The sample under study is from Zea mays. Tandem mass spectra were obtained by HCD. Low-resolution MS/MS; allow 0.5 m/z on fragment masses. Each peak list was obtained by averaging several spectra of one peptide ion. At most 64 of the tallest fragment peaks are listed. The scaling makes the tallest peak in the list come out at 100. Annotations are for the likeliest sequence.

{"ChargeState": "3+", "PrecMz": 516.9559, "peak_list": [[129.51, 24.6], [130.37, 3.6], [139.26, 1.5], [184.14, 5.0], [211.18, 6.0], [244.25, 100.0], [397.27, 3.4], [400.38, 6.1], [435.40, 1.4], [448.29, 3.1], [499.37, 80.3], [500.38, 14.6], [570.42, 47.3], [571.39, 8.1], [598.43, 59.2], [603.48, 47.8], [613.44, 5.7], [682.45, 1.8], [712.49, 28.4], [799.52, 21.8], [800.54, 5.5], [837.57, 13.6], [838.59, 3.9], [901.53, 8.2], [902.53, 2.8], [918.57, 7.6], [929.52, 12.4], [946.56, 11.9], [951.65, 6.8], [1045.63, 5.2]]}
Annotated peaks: 244.25 (y2), 603.48 (y5), 837.57 (y7), 951.65 (y8), 499.37 (b5), 598.43 (b6), 712.49 (b7), 799.52 (b8), 400.38 (b8²⁺), 946.56 (b9), 1045.63 (b10), 211.18 (b2-NH3), 929.52 (b9-NH3), 570.42 (a6), 918.57 (a9), 500.38 (b5 13C), 800.54 (b8 13C), 838.59 (y7 13C)
First choice: ARDVGVNSFVLFPK (0.99)
Chemical formula: C72H113N19O19 | Cleavages seen: 7 of 13 | Order not shown by the fragments: A1-G5, L11-F12, P13-K14